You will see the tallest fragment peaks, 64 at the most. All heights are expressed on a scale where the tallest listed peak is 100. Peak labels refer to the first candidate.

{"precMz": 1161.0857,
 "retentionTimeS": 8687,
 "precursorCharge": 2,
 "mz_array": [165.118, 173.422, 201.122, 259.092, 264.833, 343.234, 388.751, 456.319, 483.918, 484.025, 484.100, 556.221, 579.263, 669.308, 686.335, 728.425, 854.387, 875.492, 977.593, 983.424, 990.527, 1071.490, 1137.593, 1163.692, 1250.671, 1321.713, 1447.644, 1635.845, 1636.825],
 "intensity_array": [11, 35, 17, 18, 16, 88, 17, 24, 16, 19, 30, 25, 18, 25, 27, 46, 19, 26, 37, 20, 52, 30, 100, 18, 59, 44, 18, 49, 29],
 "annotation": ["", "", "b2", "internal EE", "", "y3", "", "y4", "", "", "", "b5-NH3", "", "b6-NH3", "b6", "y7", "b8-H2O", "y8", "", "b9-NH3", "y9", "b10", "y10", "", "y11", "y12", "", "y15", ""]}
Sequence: SLEENLGEQAIFDFGQSLPVK
P(correct): 99%
Also possible: none close
Chemical formula: C104H161N25O35; Error: -0.8 ppm; Cleavages seen: 10 of 20; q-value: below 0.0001; Protein: Pyruvate synthase (nifJ, C0D1Y1); Position in protein: 309-329; Organism: [Clostridium] asparagiforme

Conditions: Sample conditions: material: cell lysate; treatment: vehicle (DMSO); time: 4 h. Proteins were cut into peptides with trypsin. Instrument: Orbitrap Fusion.